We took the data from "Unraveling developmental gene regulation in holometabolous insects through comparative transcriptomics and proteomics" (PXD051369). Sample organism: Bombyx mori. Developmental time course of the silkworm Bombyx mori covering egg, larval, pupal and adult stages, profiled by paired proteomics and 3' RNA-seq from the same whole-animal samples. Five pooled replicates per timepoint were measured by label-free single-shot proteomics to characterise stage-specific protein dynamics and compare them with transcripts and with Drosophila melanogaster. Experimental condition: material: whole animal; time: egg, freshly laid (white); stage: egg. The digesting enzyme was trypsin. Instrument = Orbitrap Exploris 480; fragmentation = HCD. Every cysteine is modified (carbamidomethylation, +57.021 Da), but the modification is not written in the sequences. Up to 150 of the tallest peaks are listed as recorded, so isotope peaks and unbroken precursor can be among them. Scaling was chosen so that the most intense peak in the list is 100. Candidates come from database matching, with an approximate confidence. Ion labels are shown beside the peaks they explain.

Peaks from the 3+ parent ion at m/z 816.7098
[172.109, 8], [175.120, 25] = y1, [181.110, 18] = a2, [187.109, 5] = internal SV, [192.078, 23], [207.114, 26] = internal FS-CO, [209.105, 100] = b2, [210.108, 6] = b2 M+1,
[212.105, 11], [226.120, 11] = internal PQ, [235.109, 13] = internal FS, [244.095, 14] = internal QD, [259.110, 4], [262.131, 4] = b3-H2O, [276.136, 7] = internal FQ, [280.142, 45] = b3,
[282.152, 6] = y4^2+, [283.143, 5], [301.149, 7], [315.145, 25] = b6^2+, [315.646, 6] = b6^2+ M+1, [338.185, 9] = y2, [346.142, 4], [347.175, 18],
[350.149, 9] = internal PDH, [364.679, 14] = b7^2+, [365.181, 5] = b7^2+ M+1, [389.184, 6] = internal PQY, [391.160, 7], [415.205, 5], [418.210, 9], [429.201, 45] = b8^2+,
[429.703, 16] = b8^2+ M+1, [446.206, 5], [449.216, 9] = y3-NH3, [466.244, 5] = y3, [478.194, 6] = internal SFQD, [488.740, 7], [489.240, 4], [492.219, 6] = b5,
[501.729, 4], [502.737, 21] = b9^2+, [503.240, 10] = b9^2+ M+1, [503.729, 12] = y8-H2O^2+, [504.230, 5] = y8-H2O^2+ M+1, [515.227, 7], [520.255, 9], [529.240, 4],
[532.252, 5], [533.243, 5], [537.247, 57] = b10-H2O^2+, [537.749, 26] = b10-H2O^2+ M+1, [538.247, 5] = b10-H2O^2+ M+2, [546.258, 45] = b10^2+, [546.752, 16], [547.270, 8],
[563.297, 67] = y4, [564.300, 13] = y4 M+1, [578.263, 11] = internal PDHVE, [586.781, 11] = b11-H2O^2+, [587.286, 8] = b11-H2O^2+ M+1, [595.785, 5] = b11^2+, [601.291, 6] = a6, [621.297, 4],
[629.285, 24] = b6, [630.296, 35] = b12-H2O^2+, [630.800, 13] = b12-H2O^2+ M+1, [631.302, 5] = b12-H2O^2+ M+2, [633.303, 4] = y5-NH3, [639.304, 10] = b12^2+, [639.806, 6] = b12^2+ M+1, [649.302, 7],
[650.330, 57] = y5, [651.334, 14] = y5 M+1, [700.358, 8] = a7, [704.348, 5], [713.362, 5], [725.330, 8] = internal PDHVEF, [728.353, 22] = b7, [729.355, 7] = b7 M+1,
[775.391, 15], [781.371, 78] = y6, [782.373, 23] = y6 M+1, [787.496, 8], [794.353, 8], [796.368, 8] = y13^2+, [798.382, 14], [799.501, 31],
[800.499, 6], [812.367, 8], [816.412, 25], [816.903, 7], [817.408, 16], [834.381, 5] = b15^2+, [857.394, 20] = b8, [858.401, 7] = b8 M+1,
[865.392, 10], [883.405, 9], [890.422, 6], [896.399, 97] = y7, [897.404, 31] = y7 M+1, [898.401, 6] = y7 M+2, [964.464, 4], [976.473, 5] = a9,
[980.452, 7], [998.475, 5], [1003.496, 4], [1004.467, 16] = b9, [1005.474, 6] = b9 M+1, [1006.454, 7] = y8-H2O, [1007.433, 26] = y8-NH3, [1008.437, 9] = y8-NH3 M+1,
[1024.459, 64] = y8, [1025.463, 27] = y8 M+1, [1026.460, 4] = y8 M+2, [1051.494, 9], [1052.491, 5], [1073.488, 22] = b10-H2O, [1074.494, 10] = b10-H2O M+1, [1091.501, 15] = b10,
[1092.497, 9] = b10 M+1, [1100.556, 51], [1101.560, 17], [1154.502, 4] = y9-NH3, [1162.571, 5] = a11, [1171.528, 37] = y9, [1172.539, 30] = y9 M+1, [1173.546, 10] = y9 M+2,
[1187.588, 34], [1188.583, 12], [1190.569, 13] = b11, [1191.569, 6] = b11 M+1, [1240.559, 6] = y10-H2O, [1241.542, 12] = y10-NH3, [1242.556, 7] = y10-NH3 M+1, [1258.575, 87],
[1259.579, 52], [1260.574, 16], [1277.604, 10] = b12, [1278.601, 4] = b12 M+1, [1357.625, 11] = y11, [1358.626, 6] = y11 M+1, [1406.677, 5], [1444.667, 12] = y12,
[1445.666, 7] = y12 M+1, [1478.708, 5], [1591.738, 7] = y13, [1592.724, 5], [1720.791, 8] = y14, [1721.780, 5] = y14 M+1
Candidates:
1. AHAPDHVEFSVSFQDMSPQYR, 99%
Molecular formula: C108H154N30O34S; Monoisotopic mass: 2447.0964 Da; Bonds covered: 18 of 20; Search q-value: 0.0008